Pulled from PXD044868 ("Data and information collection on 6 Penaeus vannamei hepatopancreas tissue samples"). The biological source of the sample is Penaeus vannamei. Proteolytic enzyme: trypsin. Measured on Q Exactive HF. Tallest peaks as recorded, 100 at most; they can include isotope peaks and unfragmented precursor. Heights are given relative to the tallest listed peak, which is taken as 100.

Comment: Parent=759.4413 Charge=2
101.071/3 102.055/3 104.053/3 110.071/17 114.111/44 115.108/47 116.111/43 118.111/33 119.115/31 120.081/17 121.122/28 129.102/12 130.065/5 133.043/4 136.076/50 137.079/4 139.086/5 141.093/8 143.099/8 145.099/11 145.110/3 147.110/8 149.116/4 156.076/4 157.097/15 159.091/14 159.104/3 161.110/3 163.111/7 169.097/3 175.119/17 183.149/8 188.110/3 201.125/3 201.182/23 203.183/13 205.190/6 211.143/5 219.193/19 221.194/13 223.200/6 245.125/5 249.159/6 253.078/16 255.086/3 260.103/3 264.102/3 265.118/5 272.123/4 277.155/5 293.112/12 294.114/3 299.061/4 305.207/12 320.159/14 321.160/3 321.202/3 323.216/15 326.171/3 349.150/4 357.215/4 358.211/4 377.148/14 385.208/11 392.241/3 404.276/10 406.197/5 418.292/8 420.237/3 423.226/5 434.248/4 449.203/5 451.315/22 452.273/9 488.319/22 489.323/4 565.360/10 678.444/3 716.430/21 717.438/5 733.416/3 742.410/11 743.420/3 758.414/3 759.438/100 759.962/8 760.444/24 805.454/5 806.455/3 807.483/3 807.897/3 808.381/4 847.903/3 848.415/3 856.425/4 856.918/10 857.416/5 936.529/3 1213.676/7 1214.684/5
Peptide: [iTRAQ8plex]-FLLEEMK[iTRAQ8plex] (probable, 90%)
Molecular formula: C56[13C]14H116N14[15N]2O18S | Monoisotopic mass: 1516.8785 Da | Precursor error: -6.9 ppm | Share of listed intensity explained: 36% | Backbone bonds with an ion: 6 of 6 | Species: Penaeus vannamei | Observed mass: 1516.868 Da | Order not shown by the fragments: none
Labelled peaks: 102.055: imm. E, 104.053: imm. M, 114.111: tag reporter, 115.108: tag reporter, 116.111: tag reporter, 118.111: tag reporter, 119.115: tag reporter, 121.122: tag reporter, 451.315: y(1), 452.273: b(1), 565.360: b(2), 678.444: b(3), 759.438: parent 2+, 807.483: b(4), 936.529: b(5)